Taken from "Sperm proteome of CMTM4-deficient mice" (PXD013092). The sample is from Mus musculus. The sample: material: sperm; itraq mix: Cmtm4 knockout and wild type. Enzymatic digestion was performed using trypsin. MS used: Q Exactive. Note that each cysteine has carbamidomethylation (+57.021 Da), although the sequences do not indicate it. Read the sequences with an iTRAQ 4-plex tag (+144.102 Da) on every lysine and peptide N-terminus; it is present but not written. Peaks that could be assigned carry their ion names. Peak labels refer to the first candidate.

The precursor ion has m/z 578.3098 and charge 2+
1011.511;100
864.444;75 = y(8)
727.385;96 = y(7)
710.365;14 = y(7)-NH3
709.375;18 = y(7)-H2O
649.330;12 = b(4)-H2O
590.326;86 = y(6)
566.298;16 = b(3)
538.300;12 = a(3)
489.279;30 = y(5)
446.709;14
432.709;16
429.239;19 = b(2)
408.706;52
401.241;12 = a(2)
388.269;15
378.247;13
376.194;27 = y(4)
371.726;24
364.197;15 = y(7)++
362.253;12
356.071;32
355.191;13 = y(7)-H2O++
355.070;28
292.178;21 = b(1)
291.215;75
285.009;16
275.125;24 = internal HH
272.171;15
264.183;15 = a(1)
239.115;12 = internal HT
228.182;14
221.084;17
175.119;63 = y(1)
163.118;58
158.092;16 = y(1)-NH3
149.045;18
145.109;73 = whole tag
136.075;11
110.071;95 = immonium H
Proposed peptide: FHHTIGGSR
Confidence in the match: 99%
Alternative assignments: none in contention
Modifications: only the fixed ones
Share of listed intensity explained: 59%
Bonds covered: 6 of 8
From protein: Large ribosomal subunit protein eL15 (Rpl15, Q9CZM2)
Species: Mus musculus
Measured neutral mass: 1154.605 Da
Order not shown by the fragments: G6-S8